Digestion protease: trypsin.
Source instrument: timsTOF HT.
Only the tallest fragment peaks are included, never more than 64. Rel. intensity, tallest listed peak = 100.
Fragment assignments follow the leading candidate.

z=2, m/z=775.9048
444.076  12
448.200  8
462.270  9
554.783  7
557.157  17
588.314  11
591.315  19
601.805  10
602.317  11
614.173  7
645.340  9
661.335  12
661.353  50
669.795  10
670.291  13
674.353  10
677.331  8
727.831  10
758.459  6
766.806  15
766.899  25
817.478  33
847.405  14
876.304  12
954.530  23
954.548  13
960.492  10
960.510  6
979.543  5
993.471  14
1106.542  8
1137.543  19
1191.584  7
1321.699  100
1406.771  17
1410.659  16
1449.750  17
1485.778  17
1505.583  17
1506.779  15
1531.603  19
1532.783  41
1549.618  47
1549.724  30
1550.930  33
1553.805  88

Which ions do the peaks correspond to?
ion	m/z
y4	462.270
y5 +E	591.315
y7 +LL	817.478
y8 +H	954.530
y11 +FGY	1321.699
y11^2+	661.353
y12 +Q	1449.750
b7	847.405
b8 +L	960.492
b11^2+ +EVT	645.340
precursor-18^2+	766.899

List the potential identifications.
TQFGYHLLEVTSR
Estimated confidence: very strong, 99%

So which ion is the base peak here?
m/z 1321.699 is identified as y11, representing the last 11 residues (FGYHLLEVTSR), charge 1+.